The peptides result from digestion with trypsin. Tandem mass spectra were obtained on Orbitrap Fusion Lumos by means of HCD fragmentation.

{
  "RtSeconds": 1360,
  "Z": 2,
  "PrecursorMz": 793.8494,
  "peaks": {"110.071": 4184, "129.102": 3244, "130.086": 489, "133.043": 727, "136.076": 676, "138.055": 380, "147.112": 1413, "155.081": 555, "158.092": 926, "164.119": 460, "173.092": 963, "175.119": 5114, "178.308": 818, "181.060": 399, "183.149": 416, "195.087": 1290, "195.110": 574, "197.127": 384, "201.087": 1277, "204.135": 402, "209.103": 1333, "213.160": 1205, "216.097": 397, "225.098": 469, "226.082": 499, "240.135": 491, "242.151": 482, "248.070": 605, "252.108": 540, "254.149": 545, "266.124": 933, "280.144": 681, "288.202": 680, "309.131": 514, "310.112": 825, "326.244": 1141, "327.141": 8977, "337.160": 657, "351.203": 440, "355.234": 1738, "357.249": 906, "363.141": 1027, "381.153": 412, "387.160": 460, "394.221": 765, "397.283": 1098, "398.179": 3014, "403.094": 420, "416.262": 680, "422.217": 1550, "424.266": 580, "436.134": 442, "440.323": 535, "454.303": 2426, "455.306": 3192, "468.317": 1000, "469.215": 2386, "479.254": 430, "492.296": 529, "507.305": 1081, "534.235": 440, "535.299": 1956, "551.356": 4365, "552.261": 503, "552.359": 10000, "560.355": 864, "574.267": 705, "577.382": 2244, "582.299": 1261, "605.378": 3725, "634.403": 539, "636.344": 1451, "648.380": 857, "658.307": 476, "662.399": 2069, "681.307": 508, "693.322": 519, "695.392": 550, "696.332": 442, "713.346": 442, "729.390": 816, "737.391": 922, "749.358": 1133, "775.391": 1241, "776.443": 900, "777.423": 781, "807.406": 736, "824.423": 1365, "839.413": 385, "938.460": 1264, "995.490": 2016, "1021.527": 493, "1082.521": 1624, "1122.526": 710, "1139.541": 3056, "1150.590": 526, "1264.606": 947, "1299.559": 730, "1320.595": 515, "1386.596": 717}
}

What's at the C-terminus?
Arginine (R).

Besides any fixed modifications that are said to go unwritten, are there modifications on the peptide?
Yes; carbamidomethylation on C4.

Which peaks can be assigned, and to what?
175.119	y1+ +R
288.202	y2+ +I
416.262	y3+ +Q
636.344	y5+ +GY
737.391	y6+ +T
824.423	y7+ +S
938.460	y8+ +N
995.490	y9+ +G
1082.521	y10+ +S
1139.541	y11+ +G
1299.559	y12+ +C(cam)
1386.596	y13+ +S
201.087	b2+ +AE
158.092	y1-NH3+
807.406	y7-NH3+
1122.526	y11-NH3+
173.092	a2+
133.043	immonium C(cam)
136.076	immonium Y

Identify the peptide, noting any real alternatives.
AESC(cam)GSGNSTGYQIR
Estimated confidence: 0.99

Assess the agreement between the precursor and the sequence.
The expected m/z is 793.8468, making the error +3.3 ppm.